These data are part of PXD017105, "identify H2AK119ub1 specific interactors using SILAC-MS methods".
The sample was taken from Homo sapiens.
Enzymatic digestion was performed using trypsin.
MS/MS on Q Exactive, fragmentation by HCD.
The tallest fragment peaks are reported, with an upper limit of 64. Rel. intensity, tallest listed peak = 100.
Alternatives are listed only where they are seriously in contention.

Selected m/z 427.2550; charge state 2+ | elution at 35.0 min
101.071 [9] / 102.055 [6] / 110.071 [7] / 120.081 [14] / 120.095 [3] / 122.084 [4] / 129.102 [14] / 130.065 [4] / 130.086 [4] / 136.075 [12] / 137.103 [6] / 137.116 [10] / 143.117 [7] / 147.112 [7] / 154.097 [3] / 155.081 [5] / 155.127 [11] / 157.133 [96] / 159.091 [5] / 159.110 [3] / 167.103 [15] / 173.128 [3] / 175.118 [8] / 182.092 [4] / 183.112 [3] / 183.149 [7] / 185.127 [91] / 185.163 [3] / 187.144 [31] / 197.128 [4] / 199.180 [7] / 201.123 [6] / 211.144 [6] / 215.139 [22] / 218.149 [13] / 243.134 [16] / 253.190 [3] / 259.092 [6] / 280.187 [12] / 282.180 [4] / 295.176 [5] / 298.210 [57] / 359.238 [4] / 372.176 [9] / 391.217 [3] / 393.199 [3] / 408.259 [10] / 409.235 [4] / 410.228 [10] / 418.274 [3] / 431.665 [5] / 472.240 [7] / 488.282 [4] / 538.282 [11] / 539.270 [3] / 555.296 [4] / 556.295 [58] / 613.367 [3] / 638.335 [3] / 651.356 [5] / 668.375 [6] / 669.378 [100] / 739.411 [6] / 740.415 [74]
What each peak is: {"y6": 740.42, "b2": 185.13, "b3": 298.21, "b5": 556.30, "b6": 669.38, "y3-NH3": 410.23, "y4-NH3": 539.27, "b5-H2O": 538.28, "a2": 157.13, "int. LE-CO": 215.14, "int. LE": 243.13, "int. EE": 259.09, "int. LEE": 372.18, "imm(E)": 102.06}
ID: LALEELR[Label:13C(6)15N(4)]
Est. probability: 98%
Modifications: a heavy SILAC label on R7 | Theoretical neutral mass: 852.4944 Da | Bond coverage: 5 of 6